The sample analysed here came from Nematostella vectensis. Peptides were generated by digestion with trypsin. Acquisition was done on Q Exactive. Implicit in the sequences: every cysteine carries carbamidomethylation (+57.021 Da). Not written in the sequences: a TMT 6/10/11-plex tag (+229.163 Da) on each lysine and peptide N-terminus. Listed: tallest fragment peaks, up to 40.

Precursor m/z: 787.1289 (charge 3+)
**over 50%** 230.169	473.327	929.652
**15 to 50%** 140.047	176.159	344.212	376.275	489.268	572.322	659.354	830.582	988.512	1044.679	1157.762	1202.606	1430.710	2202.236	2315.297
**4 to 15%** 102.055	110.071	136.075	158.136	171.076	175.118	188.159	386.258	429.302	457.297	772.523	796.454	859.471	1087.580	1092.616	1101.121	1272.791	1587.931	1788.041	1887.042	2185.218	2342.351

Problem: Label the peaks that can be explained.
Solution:
376.275  y1
473.327  y2
830.582  y3
929.652  y4
1044.679  y5
1157.762  y6
1272.791  y7
1587.931  y10
1788.041  y12
344.212  b1
457.297  b2
572.322  b3
659.354  b4
859.471  b6
988.512  b7
1087.580  b8
1202.606  b9
1430.710  b11
1887.042  b13
429.302  a2
102.055  immonium E
230.169  tag ion

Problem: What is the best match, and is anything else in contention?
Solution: NLDSISEVDLDVKPK
Assignment confidence: almost certain

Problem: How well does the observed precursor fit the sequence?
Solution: m/z (calc) = 787.1278; error = +1.4 ppm.

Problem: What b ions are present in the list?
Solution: b1, b2, b3, b4, b6, b7, b8, b9, b11 and b13.

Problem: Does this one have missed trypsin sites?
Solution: No missed sites.